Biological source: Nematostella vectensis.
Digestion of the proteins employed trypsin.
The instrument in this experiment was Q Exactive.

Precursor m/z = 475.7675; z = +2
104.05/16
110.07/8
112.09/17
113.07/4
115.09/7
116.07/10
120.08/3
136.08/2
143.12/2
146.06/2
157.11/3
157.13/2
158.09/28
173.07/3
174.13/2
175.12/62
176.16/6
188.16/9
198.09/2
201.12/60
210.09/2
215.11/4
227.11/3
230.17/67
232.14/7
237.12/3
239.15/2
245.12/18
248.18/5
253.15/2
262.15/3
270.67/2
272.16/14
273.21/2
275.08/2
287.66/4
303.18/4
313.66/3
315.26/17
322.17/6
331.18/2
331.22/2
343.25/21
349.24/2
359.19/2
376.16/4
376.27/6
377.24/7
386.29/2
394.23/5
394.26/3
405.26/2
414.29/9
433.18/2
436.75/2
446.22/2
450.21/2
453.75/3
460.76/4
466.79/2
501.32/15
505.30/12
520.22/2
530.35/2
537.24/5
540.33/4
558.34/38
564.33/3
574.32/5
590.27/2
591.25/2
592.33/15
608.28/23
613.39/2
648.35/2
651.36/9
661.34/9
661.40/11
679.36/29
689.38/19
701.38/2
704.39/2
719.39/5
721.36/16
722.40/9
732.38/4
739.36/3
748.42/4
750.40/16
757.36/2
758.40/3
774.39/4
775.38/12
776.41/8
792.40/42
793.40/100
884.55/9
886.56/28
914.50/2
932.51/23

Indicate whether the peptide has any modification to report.
Yes (a TMT 6/10/11-plex tag on the N-terminus).

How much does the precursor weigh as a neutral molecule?
949.520 Da. Working: subtract the proton mass 1.00728 from the m/z, then multiply by 2.

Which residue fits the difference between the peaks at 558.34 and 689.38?
Peak-to-peak difference 131.04; matches methionine (M), residue mass 131.04.

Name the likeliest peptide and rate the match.
(tmt)-LASGMSR (confidence 99%)

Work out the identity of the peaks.
104.05 (imm M), 112.09 (imm R-17), 157.11 (y1-18), 158.09 (y1-17), 175.12 (y1), 230.17 (cleaved tag), 245.12 (y2-17), 262.15 (y2), 315.26 (a1), 343.25 (b1), 376.16 (y3-17), 386.29 (a2), 414.29 (b2), 433.18 (y4-17), 450.21 (y4), 501.32 (b3), 520.22 (y5-17), 530.35 (a4), 537.24 (y5), 540.33 (b4-18), 558.34 (b4), 590.27 (y6-18), 591.25 (y6-17), 608.28 (y6), 689.38 (b5), 748.42 (a6), 758.40 (b6-18), 776.41 (b6)

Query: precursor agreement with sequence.
Expected m/z 475.7682; deviation -1.4 ppm.

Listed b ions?
b1, b2, b3, b4, b5 and b6.

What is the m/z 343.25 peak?
The signal at m/z 343.25 is annotated b1: the first residue (L), charge 1+.

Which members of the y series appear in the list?
y1, y2, y4, y5 and y6.